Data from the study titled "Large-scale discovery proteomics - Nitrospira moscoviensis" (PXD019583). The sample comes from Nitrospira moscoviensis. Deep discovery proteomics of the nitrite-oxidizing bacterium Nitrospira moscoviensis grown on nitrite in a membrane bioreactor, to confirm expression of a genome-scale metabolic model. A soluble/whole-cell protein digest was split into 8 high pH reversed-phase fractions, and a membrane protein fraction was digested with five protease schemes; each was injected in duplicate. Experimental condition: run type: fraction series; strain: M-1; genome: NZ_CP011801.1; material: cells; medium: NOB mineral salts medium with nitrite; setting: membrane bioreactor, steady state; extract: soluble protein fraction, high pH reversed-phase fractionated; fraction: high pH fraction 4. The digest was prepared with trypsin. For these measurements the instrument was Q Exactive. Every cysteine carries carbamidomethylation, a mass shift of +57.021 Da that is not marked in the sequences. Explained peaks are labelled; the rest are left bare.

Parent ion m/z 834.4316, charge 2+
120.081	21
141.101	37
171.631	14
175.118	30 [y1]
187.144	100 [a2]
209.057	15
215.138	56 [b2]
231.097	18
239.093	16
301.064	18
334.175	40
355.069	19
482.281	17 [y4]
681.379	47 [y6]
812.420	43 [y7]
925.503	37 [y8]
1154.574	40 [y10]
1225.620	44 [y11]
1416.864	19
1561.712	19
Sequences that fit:
- TLLDANDLMAQAHVR 90%
Mods: none
Intensity explained: 64%
Cleavages seen: 8 of 14
Protein's organism: Nitrospira moscoviensis
Order not shown by the fragments: T1-L2, L3-D4, N6-D7, A10-Q11, A12-V14